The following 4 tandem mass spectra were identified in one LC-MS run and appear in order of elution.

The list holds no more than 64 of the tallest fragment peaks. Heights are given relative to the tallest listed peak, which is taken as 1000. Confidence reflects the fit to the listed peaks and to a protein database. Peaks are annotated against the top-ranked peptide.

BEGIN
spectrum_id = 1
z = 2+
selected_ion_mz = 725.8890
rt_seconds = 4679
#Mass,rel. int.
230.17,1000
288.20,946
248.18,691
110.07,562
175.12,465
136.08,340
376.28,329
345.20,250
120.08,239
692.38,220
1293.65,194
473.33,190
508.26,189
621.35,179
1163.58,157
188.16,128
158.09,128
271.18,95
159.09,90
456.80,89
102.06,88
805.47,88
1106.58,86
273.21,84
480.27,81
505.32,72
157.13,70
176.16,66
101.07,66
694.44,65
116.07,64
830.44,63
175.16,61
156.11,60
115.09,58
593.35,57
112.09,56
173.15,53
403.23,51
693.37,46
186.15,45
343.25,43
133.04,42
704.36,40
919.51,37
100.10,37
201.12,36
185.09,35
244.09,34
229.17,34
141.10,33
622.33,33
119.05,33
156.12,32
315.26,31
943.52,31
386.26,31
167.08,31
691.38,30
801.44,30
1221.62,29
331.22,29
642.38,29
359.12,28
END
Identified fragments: y1 +R at 175.12, y2 +L at 288.20, y3 +D at 403.23, y7 at 830.44, y8 +I at 943.52, y9 +Y at 1106.58, b1 +[TMT6plex]-D at 345.20, b2 +Y at 508.26, b3 +I at 621.35, b4 +A at 692.38, b5 +L at 805.47, b6 +N at 919.51, b8 +ED at 1163.58, y1-17 at 158.09, y2-17 at 271.18, a2 at 480.27, a3 at 593.35, int(NE) at 244.09, int(NED) at 359.12, immonium E at 102.06, immonium R-17 at 112.09, immonium Y at 136.08, cleaved tag at 230.17
Match: [TMT6plex]-DYIALNEDLR
ID confidence: confident, 98%
Chemical formula: C61[13C]4H104N15[15N]O21; Explained intensity: 54%; Residues the ladder does not order: none

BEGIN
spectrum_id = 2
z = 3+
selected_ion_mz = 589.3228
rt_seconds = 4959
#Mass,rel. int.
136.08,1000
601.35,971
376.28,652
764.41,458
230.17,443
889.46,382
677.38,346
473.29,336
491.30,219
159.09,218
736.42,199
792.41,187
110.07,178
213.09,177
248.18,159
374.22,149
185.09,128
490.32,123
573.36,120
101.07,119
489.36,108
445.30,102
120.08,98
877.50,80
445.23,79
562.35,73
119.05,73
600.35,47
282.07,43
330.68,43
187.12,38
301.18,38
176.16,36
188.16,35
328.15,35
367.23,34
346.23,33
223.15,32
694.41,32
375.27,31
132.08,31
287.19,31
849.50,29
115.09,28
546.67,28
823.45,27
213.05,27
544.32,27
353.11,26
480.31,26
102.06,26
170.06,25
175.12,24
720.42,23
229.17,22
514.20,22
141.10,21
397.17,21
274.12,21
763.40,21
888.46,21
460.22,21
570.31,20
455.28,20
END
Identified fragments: y1 +K[TMT6plex] at 376.28, y2 +D at 491.30, y3 +W at 677.38, y4 +D at 792.41, y5 +P at 889.46, y5(2+) at 445.23, b1 +[TMT6plex]-G at 287.19, b2 +S at 374.22, b3 +V at 473.29, b4 +Q at 601.35, b5 +Y at 764.41, b6 +L at 877.50, y3-17(2+) at 330.68, b3-18 at 455.28, a2 at 346.23, a3 at 445.30, a4 at 573.36, a5 at 736.42, a6 at 849.50, int(PD-28) at 185.09, int(PD) at 213.09, int(PDWD) at 514.20, immonium Q at 101.07, immonium Y at 136.08, immonium W at 159.09, cleaved tag at 230.17
Match: [TMT6plex]-GSVQYLPDWDK[TMT6plex]
ID confidence: confident, 99%
Chemical formula: C76[13C]8H126N16[15N]2O23; Explained intensity: 79%; Residues the ladder does not order: none

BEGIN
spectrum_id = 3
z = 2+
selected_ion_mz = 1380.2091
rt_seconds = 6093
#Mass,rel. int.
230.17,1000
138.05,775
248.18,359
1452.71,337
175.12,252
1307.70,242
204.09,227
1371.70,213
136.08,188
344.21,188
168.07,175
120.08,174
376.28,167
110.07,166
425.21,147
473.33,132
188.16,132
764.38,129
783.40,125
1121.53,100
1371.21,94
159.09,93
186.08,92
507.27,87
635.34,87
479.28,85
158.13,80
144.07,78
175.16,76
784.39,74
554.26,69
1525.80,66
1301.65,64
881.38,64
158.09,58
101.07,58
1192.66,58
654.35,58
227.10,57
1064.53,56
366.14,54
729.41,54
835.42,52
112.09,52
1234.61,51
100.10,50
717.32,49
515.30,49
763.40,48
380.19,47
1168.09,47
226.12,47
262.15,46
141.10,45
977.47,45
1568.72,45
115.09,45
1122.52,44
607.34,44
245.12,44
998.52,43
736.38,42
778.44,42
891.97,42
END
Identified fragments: y1 +R at 175.12, y2 +S at 262.15, y3 +Y at 425.21, y4 +E at 554.26, y5 +Y at 717.32, y7 +FL at 977.47, y9 +GS at 1121.53, y10 +L at 1234.61, y12 +AF at 1452.71, y15(2+) +AK[TMT6plex]D at 998.52, b1 +[TMT6plex]-N at 344.21, b2 +Y at 507.27, b3 +Q at 635.34, b4 +E at 764.38, b5 +A at 835.42, b6 +K[TMT6plex] at 1192.66, b7 +D at 1307.70, b9 +AF at 1525.80, b9(2+) at 763.40, b12(2+) +LGS at 891.97, y1-17 at 158.09, y2-17 at 245.12, a2 at 479.28, a3 at 607.34, a4 at 736.38, prec-18(2+) at 1371.21, prec-17(2+) at 1371.70, immonium Q at 101.07, immonium R-17 at 112.09, immonium F at 120.08, immonium Y at 136.08, cleaved tag at 230.17
Match: [TMT6plex]-NYQEAK[TMT6plex]DAFLGSFLYEYSR
ID confidence: confident, 99%
Chemical formula: C122[13C]8H189N27[15N]2O37; Explained intensity: 54%; Residues the ladder does not order: A8-F9, G11-S12, F13-L14

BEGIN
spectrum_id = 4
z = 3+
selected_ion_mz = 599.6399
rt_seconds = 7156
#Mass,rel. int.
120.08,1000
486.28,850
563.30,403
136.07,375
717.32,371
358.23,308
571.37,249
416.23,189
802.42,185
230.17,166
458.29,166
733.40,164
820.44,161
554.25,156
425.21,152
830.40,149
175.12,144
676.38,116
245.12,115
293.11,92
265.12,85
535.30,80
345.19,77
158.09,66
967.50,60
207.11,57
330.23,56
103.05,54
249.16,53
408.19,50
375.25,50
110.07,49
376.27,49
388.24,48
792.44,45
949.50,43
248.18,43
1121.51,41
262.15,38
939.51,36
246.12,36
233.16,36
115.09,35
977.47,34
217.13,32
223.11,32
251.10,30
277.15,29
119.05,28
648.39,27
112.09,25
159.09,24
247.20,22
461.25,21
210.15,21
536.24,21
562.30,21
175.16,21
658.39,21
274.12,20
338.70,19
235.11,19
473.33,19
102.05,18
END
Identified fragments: y1 +R at 175.12, y2 +S at 262.15, y3 +Y at 425.21, y4 +E at 554.25, y5 +Y at 717.32, y6 +L at 830.40, y7 +F at 977.47, y9 +GS at 1121.51, b1 +[TMT6plex]-D at 345.19, b2 +A at 416.23, b3 +F at 563.30, b4 +L at 676.38, b5 +G at 733.40, b6 +S at 820.44, b7 +F at 967.50, y1-17 at 158.09, y2-17 at 245.12, y3-17 at 408.19, y4-18 at 536.24, b6-18 at 802.42, a2 at 388.24, a3 at 535.30, a4 at 648.39, a6 at 792.44, a7 at 939.51, int(SF-28) at 207.11, int(YS-28) at 223.11, int(SF) at 235.11, int(LY-28) at 249.16, int(YS) at 251.10, int(YE-28) at 265.12, int(LY) at 277.15, int(YE) at 293.11, immonium E at 102.05, immonium R-17 at 112.09, immonium F at 120.08, immonium Y at 136.07, cleaved tag at 230.17
Match: [TMT6plex]-DAFLGSFLYEYSR
ID confidence: confident, 99%
Chemical formula: C82[13C]4H122N17[15N]O24; Explained intensity: 68%; Residues the ladder does not order: none

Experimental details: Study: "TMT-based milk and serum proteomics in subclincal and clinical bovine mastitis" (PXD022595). Sample species: Bos taurus. The protease used was trypsin. The instrument in this experiment was Q Exactive.